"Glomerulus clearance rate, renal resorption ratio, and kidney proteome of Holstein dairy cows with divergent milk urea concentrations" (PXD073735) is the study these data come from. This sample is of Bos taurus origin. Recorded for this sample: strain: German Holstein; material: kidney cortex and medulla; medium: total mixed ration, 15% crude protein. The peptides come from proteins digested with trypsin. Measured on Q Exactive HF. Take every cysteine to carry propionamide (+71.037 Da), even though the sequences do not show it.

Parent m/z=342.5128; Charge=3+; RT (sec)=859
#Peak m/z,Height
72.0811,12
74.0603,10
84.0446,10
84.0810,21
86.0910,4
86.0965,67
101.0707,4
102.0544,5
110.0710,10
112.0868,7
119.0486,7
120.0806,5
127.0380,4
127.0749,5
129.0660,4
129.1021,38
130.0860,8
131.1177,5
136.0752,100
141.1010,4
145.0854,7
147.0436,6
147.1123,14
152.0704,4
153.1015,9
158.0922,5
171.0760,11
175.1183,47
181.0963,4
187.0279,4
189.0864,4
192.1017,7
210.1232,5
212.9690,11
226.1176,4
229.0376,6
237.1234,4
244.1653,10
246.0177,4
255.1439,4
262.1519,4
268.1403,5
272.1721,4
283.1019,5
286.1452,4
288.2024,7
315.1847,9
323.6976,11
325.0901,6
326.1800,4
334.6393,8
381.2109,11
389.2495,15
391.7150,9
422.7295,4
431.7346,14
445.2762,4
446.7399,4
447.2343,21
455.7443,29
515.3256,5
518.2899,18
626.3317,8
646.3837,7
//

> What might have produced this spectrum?
YTDKETLR
Est. probability: 99%
Close rivals: none

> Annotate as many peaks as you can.
74.0603 (imm(T)); 84.0446 (imm(E-H2O)); 84.0810 (imm(K-NH3)); 86.0965 (imm(L/I)); 102.0544 (imm(E)); 112.0868 (imm(R-NH3)); 136.0752 (imm(Y)); 158.0922 (y1-NH3); 175.1183 (y1); 237.1234 (a2); 288.2024 (y2); 315.1847 (y5-NH3^2); 323.6976 (y5^2); 381.2109 (y6^2); 389.2495 (y3); 422.7295 (y7-H2O^2); 431.7346 (y7^2); 518.2899 (y4); 646.3837 (y5)

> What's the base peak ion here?
The annotation at m/z 136.0752 is imm(Y), which stands for the immonium ion of tyrosine.

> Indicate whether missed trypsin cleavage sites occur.
1, on the C-terminal side of K4.

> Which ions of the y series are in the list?
y1, y2, y3, y4, y5, y6 and y7.